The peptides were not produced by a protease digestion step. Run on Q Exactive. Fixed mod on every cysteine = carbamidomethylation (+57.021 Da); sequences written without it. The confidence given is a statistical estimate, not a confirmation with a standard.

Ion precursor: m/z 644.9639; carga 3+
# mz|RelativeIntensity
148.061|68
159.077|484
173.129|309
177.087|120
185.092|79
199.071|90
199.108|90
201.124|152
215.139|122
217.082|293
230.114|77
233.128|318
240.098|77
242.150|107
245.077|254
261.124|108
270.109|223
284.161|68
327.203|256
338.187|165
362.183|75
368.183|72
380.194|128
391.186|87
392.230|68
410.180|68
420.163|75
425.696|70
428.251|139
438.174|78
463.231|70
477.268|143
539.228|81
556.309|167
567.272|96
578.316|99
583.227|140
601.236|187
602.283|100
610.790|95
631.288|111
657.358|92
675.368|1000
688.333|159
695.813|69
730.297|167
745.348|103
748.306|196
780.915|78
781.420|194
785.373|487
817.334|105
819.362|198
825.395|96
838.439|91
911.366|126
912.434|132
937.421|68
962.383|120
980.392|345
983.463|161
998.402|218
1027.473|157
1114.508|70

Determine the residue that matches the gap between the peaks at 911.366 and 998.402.
The gap is 87.036, which matches serine (S), residue mass 87.032.

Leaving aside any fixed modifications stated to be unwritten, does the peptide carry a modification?
None.

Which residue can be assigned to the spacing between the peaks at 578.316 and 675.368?
The separation is 97.052, consistent with proline (P) at residue mass 97.053.

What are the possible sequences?
  EGNHYFYSPYPTKTQT [confident, 99%]

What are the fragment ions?
675.37,y6
159.08,a2
980.39,b8-H2O
327.20,int. PTK
998.40,b8
748.31,b6
601.24,b5
556.31,int. PTKTQ
730.30,b6-H2O
338.19,y6^2
477.27,y4
583.23,b5-H2O
428.25,int. PTKT
911.37,b7
578.32,y5
657.36,y6-H2O
838.44,y7
539.23,b9-H2O^2
438.17,b4
230.11,y2-H2O
420.16,b4-H2O
410.18,a4

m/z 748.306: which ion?
m/z 748.306 is due to b6, that is, the first 6 residues (EGNHYF), charge 1+.